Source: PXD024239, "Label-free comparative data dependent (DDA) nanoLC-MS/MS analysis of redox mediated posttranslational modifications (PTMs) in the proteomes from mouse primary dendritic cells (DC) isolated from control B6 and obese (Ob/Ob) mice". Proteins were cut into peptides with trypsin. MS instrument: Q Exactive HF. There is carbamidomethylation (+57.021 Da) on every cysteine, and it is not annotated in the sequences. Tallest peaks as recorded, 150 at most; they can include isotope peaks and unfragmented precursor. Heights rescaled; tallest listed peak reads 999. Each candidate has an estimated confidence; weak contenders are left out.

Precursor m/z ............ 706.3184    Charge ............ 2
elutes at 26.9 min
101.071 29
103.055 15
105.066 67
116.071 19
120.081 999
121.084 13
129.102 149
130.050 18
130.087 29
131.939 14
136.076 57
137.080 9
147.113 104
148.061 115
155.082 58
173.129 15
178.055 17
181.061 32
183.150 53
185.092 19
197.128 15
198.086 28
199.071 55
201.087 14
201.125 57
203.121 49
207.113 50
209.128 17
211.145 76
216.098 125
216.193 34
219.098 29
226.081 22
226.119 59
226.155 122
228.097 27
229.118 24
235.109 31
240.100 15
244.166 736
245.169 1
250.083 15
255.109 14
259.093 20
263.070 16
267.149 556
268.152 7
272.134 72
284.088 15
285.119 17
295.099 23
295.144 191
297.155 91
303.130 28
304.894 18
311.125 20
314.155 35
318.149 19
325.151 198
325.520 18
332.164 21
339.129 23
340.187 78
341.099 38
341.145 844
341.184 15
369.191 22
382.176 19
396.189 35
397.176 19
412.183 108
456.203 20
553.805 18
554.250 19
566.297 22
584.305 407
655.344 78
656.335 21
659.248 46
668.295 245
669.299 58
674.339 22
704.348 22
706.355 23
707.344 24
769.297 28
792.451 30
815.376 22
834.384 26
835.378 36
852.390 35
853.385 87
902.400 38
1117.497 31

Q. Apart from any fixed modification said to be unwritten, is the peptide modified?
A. None to report.

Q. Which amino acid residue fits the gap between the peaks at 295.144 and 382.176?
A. gap=87.032; residue=serine (S); residue mass=87.032

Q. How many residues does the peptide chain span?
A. Residues: 13.

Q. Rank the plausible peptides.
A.
- FFSQSCAPGADPK (confident)

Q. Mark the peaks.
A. 120.081 is imm. F, 341.145 is internal-PGAD, 244.166 is y2, 267.149 is a2, 584.305 is y6, 295.144 is b2, 129.102 is y1-H2O, 216.098 is internal-SQ, 226.155 is y2-H2O, 147.113 is y1, 297.155 is internal-APGA, 655.344 is y7, 226.119 is internal-APG, 155.082 is internal-PG, 207.113 is internal-FS-CO, 902.400 is y9, 235.109 is internal-FS, 1117.497 is y11, 130.087 is y1-NH3, 101.071 is imm. Q, 198.086 is internal-SQ-H2O, 303.130 is internal-SQS, 566.297 is y6-H2O, 815.376 is y8, 382.176 is b3, 285.119 is internal-SQS-H2O, 341.184 is y3-H2O, 121.084 is imm. F isotope, 268.152 is a2 isotope, 245.169 is y2 isotope